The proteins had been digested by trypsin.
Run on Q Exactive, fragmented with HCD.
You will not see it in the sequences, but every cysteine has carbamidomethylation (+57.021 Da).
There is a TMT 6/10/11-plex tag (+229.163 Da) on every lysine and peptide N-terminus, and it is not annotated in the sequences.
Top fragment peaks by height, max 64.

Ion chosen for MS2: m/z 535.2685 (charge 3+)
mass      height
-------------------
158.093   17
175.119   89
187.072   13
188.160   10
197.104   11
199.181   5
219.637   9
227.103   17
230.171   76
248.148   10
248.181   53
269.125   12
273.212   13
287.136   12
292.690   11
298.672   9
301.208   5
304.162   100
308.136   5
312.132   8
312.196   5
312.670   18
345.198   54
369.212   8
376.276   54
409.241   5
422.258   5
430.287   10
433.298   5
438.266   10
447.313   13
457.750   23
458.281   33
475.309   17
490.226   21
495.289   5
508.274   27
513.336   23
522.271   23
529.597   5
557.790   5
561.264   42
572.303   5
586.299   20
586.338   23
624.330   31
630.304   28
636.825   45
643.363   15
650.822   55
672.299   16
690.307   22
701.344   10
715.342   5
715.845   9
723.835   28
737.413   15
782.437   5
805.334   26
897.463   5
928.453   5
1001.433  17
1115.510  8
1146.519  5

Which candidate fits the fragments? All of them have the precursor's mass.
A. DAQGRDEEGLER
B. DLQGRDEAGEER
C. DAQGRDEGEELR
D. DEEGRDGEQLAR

The answer is B.

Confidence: very strong
Identified fragments:
158.093 y1-17
175.119 y1
187.072 int GE
230.171 intact tag
287.136 y2-17
304.162 y2
345.198 b1
430.287 a2
457.750 b6(2+)
458.281 b2
490.226 y4
522.271 b7(2+)
529.597 precursor-17(3+)
557.790 b8(2+)
561.264 y5
586.299 b9(2+)
586.338 b3
630.304 y11(2+)
643.363 b4
650.822 b10(2+)
672.299 y6-18
690.307 y6
715.342 b11(2+)
782.437 b5-17
805.334 y7
897.463 b6-17
1001.433 y9-17
1146.519 y10